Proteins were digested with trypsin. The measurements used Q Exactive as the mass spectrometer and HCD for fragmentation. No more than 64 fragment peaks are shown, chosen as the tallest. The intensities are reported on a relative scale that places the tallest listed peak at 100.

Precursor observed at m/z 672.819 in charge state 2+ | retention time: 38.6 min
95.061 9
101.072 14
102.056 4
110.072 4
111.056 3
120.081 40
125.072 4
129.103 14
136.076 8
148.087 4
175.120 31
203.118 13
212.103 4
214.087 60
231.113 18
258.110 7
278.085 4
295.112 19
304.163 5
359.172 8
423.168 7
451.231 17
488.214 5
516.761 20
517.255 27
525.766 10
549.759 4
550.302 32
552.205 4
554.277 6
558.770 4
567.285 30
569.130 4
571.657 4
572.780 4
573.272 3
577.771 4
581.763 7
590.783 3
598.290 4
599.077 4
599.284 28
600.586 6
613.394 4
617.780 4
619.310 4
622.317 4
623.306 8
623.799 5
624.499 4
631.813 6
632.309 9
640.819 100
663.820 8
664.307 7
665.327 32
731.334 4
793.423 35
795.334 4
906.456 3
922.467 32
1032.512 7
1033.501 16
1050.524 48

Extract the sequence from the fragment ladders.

The precursor ion (m/z 672.819, charge 2+) has a neutral mass of 1343.623 Da.

y-ion ladder, read starting at the C-terminus, from H2O plus a proton (19.018):
y1 175.120: +156.102 = R
y2 304.163: +129.043 = E
y3 451.231: +147.068 = F
y4 550.302: +99.071 = V
y5 665.327: +115.025 = D
y6 793.423: +128.096 = K
y7 922.467: +129.044 = E
y8 1050.524: +128.057 = Q
Spacing between the final y ion and MH+: 294.11 = a gap, perhaps F + M(+15.99), or M + Y

b series read N-terminus first; origin at a proton (1.007):
b2 295.112: +294.105 = a gap, perhaps F + M(+15.99), or M + Y
b3 423.168: +128.056 = Q
b? 795.334: +372.166 = a mass that would fit W + W

Together the steps give <294.105>QEKDVFER, with each open stretch written as its mass.

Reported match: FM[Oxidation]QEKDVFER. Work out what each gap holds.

FM[Oxidation] weighs 294.104, for the gap of 294.105.
Total: 1343.618 Da calculated, 1343.623 Da from the precursor.

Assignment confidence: 99%
Fragment matches:
ion	m/z
precursor-CH4SO++	640.819
y8	1050.524
imm F	120.081
y6	793.423
y7	922.467
y4	550.302
y5	665.327
y1	175.120
y9-CH4SO++	567.285
y9++	599.284
y8-NH3++	517.255
y8-H2O++	516.761
b2	295.112
b2-CH4SO	231.113
y3	451.231
y8-NH3	1033.501
imm Q	101.072
y8++	525.766
precursor-H2O++	663.820
b3-CH4SO	359.172
int QE	258.110
y8-H2O	1032.512
precursor-NH3++	664.307
b3	423.168
b4-CH4SO	488.214
y2	304.163
b6	795.334
imm E	102.056
b6-CH4SO	731.334